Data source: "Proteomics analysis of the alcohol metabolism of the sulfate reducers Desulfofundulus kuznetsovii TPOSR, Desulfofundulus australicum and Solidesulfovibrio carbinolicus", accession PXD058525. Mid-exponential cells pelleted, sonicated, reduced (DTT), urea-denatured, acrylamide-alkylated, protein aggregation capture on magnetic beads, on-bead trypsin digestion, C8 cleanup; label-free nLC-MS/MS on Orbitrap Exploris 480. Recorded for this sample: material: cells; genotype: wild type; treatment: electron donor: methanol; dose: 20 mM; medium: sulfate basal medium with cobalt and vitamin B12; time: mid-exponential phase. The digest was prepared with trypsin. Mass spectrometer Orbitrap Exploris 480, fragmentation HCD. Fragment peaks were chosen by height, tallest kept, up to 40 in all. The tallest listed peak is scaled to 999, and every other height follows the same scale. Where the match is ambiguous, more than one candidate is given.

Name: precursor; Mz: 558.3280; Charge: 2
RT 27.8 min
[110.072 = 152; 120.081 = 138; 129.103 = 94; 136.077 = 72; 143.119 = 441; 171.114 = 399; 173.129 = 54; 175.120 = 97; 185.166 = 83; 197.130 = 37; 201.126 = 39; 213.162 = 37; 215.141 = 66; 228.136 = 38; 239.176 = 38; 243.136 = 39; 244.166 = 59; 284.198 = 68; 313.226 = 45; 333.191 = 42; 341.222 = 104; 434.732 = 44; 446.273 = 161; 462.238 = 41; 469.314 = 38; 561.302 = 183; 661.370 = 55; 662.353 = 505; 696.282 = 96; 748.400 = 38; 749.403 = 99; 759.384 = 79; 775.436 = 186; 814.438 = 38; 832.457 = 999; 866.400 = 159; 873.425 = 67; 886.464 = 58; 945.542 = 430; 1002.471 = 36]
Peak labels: 143.12: a2, 171.11: b2, 173.13: int(IS-CO), 175.12: y1, 185.17: int(VI-CO), 197.13: int(LT-H2O), 201.13: int(IS), 213.16: int(VI), 215.14: int(LT), 284.20: b3, 313.23: a4, 333.19: y3, 341.22: b4, 446.27: y4, 561.30: y5, 662.35: y6, 775.44: y7, 832.46: y8, 945.54: y9
Call: AVIGLTDISAR
Estimated confidence: near certain
Formula: C48H86N14O16 | Bond coverage: 8 of 10 | Measured neutral mass: 1114.641 Da | Residues whose order the peaks leave open: A1-V2, S9-A10